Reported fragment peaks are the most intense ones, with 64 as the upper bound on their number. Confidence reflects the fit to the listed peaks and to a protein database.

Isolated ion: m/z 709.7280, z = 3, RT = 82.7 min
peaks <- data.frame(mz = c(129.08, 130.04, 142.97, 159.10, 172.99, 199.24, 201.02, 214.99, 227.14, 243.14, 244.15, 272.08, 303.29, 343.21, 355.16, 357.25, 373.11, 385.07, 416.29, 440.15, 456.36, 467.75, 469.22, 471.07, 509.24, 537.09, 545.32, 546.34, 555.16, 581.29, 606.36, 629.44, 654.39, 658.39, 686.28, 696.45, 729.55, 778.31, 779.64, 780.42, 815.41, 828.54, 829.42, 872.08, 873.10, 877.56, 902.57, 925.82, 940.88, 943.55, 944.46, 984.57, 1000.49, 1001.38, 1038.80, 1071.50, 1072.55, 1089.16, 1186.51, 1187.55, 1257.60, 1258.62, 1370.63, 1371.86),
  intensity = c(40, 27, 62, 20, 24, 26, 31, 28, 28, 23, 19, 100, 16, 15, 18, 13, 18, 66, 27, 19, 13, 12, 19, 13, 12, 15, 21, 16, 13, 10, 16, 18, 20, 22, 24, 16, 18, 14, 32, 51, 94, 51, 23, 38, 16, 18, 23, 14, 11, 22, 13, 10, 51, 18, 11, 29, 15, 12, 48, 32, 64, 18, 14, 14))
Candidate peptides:
1) AAELIATSLADAGDGLIELRK [99%]
Modified residues: none | Elemental formula: C92H159N25O32 | Calculated mass: 2126.1583 Da | Mass error: +1.8 ppm | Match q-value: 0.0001
Fragment annotation: 129.08 = y1-18 | 142.97 = b2 | 272.08 = b3 | 385.07 = b4 | 416.29 = y3 | 471.07 = b10(2+) | 545.32 = y4 | 629.44 = y12(2+) | 658.39 = y5 | 686.28 = y13(2+) or y20(3+) | 729.55 = y14(2+) | 780.42 = y15(2+) | 815.41 = y16(2+) | 828.54 = y7 | 829.42 = y7 isotope | 872.08 = y17(2+) | 943.55 = y8 | 944.46 = y8 isotope | 1000.49 = y9 | 1001.38 = y9 isotope | 1071.50 = y10 | 1072.55 = y10 isotope | 1186.51 = y11 | 1187.55 = y11 isotope | 1257.60 = y12 | 1258.62 = y12 isotope | 1370.63 = y13

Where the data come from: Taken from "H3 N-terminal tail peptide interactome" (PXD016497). The sample was prepared from Xenopus laevis. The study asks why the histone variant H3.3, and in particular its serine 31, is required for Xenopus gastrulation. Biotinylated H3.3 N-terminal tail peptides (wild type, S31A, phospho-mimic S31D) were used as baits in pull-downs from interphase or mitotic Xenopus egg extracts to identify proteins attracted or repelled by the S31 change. Conditions of this sample: material: egg extract; extract: biotinylated H3.3 N-terminal tail peptide pull-down, streptavidin beads. The protein sample was treated with trypsin for digestion. Tandem mass spectra were obtained on Orbitrap Fusion by means of HCD fragmentation. Low-resolution MS/MS; allow 0.5 m/z on fragment masses.